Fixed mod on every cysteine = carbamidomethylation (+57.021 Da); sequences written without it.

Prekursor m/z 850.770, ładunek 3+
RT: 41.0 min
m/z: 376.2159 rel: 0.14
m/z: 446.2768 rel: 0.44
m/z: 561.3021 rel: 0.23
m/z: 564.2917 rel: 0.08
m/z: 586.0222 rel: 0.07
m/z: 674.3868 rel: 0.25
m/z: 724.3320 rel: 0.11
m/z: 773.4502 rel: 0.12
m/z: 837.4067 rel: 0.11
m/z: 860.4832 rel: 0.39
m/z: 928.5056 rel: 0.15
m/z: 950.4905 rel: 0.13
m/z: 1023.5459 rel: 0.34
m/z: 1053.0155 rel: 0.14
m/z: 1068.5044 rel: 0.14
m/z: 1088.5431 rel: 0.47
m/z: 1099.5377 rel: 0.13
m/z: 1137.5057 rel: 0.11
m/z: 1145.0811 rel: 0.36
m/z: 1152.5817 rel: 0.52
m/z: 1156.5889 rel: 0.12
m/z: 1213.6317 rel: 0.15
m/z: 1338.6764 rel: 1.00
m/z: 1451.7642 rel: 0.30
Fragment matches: 446.2768 (y4), 561.3021 (y5), 674.3868 (y6), 773.4502 (y7), 860.4832 (y8), 1023.5459 (y9), 1152.5817 (y10), 1338.6764 (y11), 1451.7642 (y12), 376.2159 (b3), 1099.5377 (b10), 1053.0155 (b18^2+), 837.4067 (b14-NH3^2+)
Peptide matches:
#1 VYIAMAGQHQIWEYSVLDGITR: 90%
Molecular formula: C116H176N30O33S | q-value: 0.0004 | Precursor neutral mass: 2549.288 Da | Residues the ladder does not order: V1-I3, A4-Q10, G19-R22

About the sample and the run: Species: Arabidopsis thaliana. The sample: strain: Col-0; time: 2.5 weeks growth; medium: soil, 16 hour photoperiod. The digest was prepared with trypsin. Data were collected on Q Exactive.